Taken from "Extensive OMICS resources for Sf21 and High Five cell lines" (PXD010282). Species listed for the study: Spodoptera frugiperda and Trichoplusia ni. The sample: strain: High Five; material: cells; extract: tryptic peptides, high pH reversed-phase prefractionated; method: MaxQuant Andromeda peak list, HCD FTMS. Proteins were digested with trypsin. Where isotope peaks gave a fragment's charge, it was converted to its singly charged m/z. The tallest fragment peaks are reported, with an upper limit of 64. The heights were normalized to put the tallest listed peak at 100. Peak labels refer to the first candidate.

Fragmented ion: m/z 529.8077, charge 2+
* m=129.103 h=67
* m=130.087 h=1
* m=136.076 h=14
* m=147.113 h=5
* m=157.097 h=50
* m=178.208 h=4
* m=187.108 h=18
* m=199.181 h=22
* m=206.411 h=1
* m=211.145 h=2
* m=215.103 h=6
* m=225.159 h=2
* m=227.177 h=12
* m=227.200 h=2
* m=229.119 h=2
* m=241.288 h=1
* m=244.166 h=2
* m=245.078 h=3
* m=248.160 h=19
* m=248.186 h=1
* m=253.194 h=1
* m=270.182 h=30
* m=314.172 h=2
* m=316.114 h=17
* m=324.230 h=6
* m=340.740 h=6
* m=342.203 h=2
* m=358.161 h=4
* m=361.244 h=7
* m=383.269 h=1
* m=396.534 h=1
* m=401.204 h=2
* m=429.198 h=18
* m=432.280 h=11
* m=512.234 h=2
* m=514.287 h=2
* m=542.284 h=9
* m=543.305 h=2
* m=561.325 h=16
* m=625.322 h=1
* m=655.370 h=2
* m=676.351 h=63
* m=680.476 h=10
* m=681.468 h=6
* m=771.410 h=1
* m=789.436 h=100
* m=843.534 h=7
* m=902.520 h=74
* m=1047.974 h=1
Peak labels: 147.113 y1, 248.160 y2, 361.244 y3, 432.280 y4, 561.325 y5, 676.351 y6, 789.436 y7, 902.520 y8, 157.097 b1, 270.182 b2, 383.269 b3, 130.087 y1-NH3, 129.103 a1, 199.181 int. LI-CO, 227.177 int. LI, 229.119 int. ID, 245.078 int. DE, 314.172 int. EAI, 316.114 int. DEA, 342.203 int. LID, 358.161 int. IDE, 429.198 int. IDEA
Sequence: [Carbamyl]-ILIDEAITK
Confidence in the match: 90%
Runners-up: none found
Molecular formula: C47H83N11O16
Precursor error: -1.0 ppm
Share of listed intensity explained: 82%
Bond coverage: 8 of 8
Protein match: serine--tRNA ligase (LOC113505465, A0A7E5WV00)
Location: 110-118
Measured neutral mass: 1057.601 Da
Order taken from the database: none